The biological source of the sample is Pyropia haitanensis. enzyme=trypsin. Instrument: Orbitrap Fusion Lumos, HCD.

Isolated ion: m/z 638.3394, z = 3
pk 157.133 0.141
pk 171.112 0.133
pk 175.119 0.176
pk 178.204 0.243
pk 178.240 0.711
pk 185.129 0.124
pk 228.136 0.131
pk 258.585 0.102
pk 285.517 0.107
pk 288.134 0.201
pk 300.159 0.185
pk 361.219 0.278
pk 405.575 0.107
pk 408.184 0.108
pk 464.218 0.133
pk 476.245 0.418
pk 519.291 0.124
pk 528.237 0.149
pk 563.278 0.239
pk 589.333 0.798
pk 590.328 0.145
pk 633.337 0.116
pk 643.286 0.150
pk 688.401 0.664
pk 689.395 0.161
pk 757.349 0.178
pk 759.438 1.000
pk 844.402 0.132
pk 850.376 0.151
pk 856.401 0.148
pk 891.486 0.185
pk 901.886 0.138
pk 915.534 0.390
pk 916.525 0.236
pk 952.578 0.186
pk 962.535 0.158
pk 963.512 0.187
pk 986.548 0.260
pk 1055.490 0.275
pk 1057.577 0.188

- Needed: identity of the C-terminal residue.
  R (arginine).

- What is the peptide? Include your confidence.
  LADVEDGGVAAGVAVLDSVR, 99%

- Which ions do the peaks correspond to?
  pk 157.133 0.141 a2
pk 171.112 0.133 internal-VA
pk 175.119 0.176 y1
pk 178.204 0.243 n/a
pk 178.240 0.711 n/a
pk 185.129 0.124 b2
pk 228.136 0.131 internal-GVA
pk 258.585 0.102 n/a
pk 285.517 0.107 n/a
pk 288.134 0.201 n/a
pk 300.159 0.185 b3
pk 361.219 0.278 y3
pk 405.575 0.107 n/a
pk 408.184 0.108 n/a
pk 464.218 0.133 n/a
pk 476.245 0.418 y4
pk 519.291 0.124 n/a
pk 528.237 0.149 n/a
pk 563.278 0.239 n/a
pk 589.333 0.798 y5
pk 590.328 0.145 n/a
pk 633.337 0.116 n/a
pk 643.286 0.150 b6
pk 688.401 0.664 y6
pk 689.395 0.161 n/a
pk 757.349 0.178 b8
pk 759.438 1.000 y7
pk 844.402 0.132 n/a
pk 850.376 0.151 n/a
pk 856.401 0.148 b9
pk 891.486 0.185 n/a
pk 901.886 0.138 n/a
pk 915.534 0.390 y9
pk 916.525 0.236 n/a
pk 952.578 0.186 n/a
pk 962.535 0.158 n/a
pk 963.512 0.187 n/a
pk 986.548 0.260 y10
pk 1055.490 0.275 b12
pk 1057.577 0.188 n/a

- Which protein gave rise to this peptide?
  Uncharacterized protein (I4F81_001145, A0ACC3BKQ0, Pyropia yezoensis), residues 518 to 537.

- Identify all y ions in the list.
  y1, y3, y4, y5, y6, y7, y9 and y10.

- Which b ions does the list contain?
  b2, b3, b6, b8, b9 and b12.